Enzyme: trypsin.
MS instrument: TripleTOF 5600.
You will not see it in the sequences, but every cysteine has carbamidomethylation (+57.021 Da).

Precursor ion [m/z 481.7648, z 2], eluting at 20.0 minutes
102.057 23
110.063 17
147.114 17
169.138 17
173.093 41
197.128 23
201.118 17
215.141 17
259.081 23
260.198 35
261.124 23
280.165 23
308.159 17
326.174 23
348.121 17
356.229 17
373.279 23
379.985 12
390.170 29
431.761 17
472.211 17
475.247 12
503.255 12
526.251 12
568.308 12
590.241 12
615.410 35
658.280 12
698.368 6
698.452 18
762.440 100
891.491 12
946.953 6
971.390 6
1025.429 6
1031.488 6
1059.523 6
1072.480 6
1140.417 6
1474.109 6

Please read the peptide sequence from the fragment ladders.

Precursor (2+) at m/z 481.7648: neutral mass 961.515 Da.

We read the y series from the C-terminus, starting from water plus a proton (19.018):
y1 147.114: +128.096 = K
y2 260.198: +113.084 = L/I
y3 373.279: +113.081 = L/I
y5 615.410: +242.131 = a mass that would fit E + L/I, or K + N
y6 762.440: +147.030 = M(+15.99)
y7 891.491: +129.051 = E
Whole peptide (MH+) minus the last y ion: 71.03 = A

b-ion ladder, read starting at the N-terminus, from a single proton (1.007):
b 348.121: +347.114 = residues left unassigned
b 590.241: +242.120 = a mass that would fit E + L/I, or K + N, or N + Q
Taking water and the last b ion from MH+ leaves 354.27 = residues left unassigned

Combined: AEM[Oxidation][242.120]LLK. These steps give only the mass of each gap. Each L may be isoleucine.

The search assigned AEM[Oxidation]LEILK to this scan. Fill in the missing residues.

242.120 Da is LE, whose residues add up to 242.127.
Calculated mass 961.515 Da; observed 961.515 Da.

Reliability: 0.99
Peak identities:
m/z 147.114: y1
m/z 173.093: a2
m/z 260.198: y2
m/z 348.121: b3
m/z 373.279: y3
m/z 390.170: int. EM[Oxidation]L
m/z 503.255: int. M[Oxidation]LEI
m/z 526.251: b5-CH4SO
m/z 590.241: b5
m/z 615.410: y5
m/z 762.440: y6
m/z 891.491: y7